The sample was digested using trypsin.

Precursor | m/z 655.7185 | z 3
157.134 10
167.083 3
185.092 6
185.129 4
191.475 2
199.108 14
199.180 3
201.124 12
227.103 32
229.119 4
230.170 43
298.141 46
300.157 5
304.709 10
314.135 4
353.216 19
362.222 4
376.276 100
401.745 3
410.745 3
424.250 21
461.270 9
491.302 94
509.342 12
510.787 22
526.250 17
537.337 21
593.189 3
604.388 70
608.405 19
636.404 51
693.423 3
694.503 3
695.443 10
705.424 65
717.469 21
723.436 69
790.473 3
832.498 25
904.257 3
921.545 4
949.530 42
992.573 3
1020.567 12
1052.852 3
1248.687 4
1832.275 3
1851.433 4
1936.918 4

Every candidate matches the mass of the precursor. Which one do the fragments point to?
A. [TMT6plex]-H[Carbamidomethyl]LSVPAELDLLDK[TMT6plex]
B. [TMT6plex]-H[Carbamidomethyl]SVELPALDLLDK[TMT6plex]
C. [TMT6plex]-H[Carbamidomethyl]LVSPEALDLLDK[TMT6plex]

C, i.e. [TMT6plex]-H[Carbamidomethyl]LVSPEALDLLDK[TMT6plex]. b and y ions that find a matching peak: 13 for A, 10 for B and 15 for C.

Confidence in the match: 90%
Marked peaks:
- 376.276: y1
- 491.302: y2
- 604.388: y3
- 723.436: b4
- 705.424: b4-H2O
- 636.404: b3
- 298.141: internal PEA
- 230.170: cleaved tag
- 949.530: b6
- 227.103: internal PE
- 832.498: y5
- 510.787: b7 2+
- 424.250: b1
- 537.337: b2
- 717.469: y4
- 608.405: a3
- 353.216: b4-H2O 2+
- 526.250: internal PEALD
- 199.108: internal PE-CO
- 509.342: a2
- 1020.567: b7
- 201.124: internal LD-CO
- 157.134: internal AL-CO
- 695.443: a4
- 185.092: internal SP
- 300.157: internal ALD
- 1248.687: b9
- 229.119: internal LD
- 314.135: internal SPE
- 185.129: internal AL
- 362.222: b4 2+
- 410.745: b5 2+
- 401.745: b5-H2O 2+
- 992.573: a7
- 167.083: internal SP-H2O